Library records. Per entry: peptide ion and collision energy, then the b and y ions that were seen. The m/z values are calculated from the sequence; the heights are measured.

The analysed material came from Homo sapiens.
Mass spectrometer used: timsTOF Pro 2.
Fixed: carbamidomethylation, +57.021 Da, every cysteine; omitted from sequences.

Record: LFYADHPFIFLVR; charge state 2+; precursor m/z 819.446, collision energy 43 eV
261.160 24 b2+ / 274.187 50 y2+ / 387.271 50 y3+ / 424.223 33 b3+ / 495.260 57 b4+ / 534.340 34 y4+ / 610.287 21 b5+ / 647.424 48 y5+
747.346 63 b6+ / 794.492 15 y6+ / 844.399 25 b7+ / 891.545 100 y7+ / 991.467 19 b8+ / 1028.604 61 y8+ / 1104.551 26 b9+ / 1143.631 33 y9+
1214.668 16 y10+ / 1251.620 3 b10+ / 1364.704 22 b11+ / 1377.731 20 y11+ / 1463.772 15 b12+ / 1524.800 17 y12+

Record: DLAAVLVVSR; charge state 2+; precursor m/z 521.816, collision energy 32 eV
229.118 41 b2+ / 262.151 30 y2+ / 300.155 20 b3+ / 361.219 20 y3+ / 371.193 47 b4+ / 460.288 29 y4+ / 470.261 14 b5+ / 573.372 100 y5+
583.345 10 b6+ / 672.440 37 y6+ / 743.477 57 y7+ / 814.515 52 y8+ / 927.599 18 y9+

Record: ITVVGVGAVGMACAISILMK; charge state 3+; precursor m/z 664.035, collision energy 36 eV
278.153 24 y2+ / 314.207 29 b3+ / 391.237 80 y3+ / 413.276 19 b4+ / 468.256 35 y8++ / 470.297 41 b5+ / 504.321 29 y4+ / 569.366 39 b6+
591.353 58 y5+ / 626.387 23 b7+ / 647.340 37 y12++ / 697.424 46 b8+ / 704.438 34 y6+ / 711.369 23 y14++ / 775.475 95 y7+ / 796.493 32 b9+
853.514 87 b10+ / 935.505 58 y8+ / 984.555 28 b11+ / 1006.542 100 y9+ / 1055.592 18 b12+ / 1137.583 18 y10+ / 1194.604 35 y11+ / 1293.673 18 y12+

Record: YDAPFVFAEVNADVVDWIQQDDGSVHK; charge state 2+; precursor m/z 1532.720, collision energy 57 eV
527.294 50 y5+ / 693.324 90 b6+ / 757.348 81 y7+ / 840.393 31 b7+ / 911.430 100 b8+ / 1013.465 29 y9+

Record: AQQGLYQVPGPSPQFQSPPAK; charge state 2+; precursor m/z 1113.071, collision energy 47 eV
385.183 73 b4+ / 412.255 47 y4+ / 498.267 73 b5+ / 499.287 34 y5+ / 627.346 60 y6+ / 661.330 64 b6+ / 774.414 100 y7+ / 789.389 83 b7+
888.457 73 b8+ / 985.510 57 b9+ / 999.526 29 y9+ / 1042.532 43 b10+ / 1086.558 8 y10+ / 1337.685 42 y13+

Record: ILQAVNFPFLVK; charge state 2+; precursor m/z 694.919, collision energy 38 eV
227.175 13 b2+ / 246.181 15 y2+ / 355.234 49 b3+ / 359.265 28 y3+ / 426.271 39 b4+ / 506.334 16 y4+ / 525.340 7 b5+ / 603.386 100 y5+
639.382 15 b6+ / 750.455 27 y6+ / 786.451 12 b7+ / 864.498 92 y7+ / 883.504 8 b8+ / 963.566 76 y8+ / 1030.572 7 b9+ / 1034.603 43 y9+
1162.662 27 y10+ / 1242.724 8 b11+ / 1275.746 4 y11+

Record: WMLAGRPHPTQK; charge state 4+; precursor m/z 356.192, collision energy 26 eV
275.171 38 y2+ / 318.127 41 b2+ / 376.219 100 y3+ / 431.211 31 b3+ / 473.272 32 y4+ / 475.245 45 b8++ / 496.275 36 y9++ / 502.248 37 b4+
552.817 33 y10++ / 618.338 24 y11++ / 707.383 39 y6+ / 715.371 20 b6+ / 920.506 39 y8+ / 991.543 19 y9+ / 1104.627 4 y10+

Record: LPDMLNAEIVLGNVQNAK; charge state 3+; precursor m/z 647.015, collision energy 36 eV
218.150 34 y2+ / 332.193 39 y3+ / 365.696 39 y7++ / 457.212 10 b4+ / 460.251 51 y4+ / 559.320 63 y5+ / 570.296 23 b5+ / 673.363 44 y6+
684.339 21 b6+ / 730.384 100 y7+ / 755.376 30 b7+ / 807.438 31 y15++ / 843.468 34 y8+ / 884.418 89 b8+ / 942.537 23 y9+ / 997.502 23 b9+
1055.621 21 y10+ / 1096.571 31 b10+